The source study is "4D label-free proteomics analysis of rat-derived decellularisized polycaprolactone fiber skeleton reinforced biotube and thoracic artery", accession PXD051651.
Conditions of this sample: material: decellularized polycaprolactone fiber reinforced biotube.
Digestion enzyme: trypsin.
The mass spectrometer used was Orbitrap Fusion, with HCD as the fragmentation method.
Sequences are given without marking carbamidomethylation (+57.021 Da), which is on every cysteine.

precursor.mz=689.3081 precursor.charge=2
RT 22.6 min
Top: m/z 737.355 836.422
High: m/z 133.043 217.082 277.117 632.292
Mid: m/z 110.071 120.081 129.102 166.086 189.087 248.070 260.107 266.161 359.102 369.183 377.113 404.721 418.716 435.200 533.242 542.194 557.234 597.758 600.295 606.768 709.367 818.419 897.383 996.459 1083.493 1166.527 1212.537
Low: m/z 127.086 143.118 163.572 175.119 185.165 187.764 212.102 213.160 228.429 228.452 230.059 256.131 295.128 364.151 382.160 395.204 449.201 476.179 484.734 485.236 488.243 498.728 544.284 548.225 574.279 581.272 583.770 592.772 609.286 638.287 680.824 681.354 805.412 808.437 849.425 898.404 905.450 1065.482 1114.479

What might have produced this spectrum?
HKEDAGVVCSEF, probability 0.99

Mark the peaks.
110.071 imm(H); 120.081 imm(F); 133.043 imm(C(cam)); 166.086 y1; 189.087 internal SE-CO; 217.082 internal SE; 230.059 internal CS-H2O; 248.070 internal CS; 260.107 internal VC; 266.161 b2; 277.117 y2-H2O; 295.128 y2; 359.102 internal CSE-H2O; 364.151 y3-H2O; 369.183 b7++; 377.113 internal CSE; 382.160 y3; 395.204 b3; 418.716 b8++; 476.179 internal VCSE; 498.728 b9++; 533.242 b10-H2O++; 542.194 y4; 581.272 b5; 597.758 b11-H2O++; 606.768 b11++; 638.287 b6; 737.355 b7; 818.419 b8-H2O; 836.422 b8; 996.459 b9; 1065.482 b10-H2O; 1083.493 b10; 1212.537 b11